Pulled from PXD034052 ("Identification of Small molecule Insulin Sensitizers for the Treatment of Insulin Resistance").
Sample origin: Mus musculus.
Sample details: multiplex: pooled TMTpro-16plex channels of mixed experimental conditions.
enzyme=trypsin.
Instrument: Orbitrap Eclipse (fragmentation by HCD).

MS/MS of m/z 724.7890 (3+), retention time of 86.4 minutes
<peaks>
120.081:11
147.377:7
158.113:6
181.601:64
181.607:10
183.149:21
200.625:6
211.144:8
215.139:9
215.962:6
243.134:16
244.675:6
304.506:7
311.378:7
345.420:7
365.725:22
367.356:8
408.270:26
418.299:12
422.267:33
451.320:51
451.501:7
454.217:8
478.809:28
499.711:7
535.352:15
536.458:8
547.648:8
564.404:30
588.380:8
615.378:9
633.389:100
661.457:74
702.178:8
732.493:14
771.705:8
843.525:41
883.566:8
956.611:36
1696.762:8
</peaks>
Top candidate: [TMTpro]-LSQPILLELEAPLK[TMTpro]
Match probability: 99%
Also possible: n/a
Molecular formula: C89[13C]14H176N18[15N]4O27
Backbone bonds with an ion: 8 of 13
Measured neutral mass: 2171.345 Da
Order taken from the database: S2-Q3, P4-I5, L7-E10
Matched peaks:
- b3, 633.389
- y3, 661.457
- y1, 451.320
- b5, 843.525
- b6, 956.611
- y5-H2O^2+, 422.267
- y2, 564.404
- y6-H2O^2+, 478.809
- PI-CO internal, 183.149
- LE internal, 243.134
- y4, 732.493
- b1, 418.299
- b3-H2O, 615.378
- LE-CO internal, 215.139
- PI internal, 211.144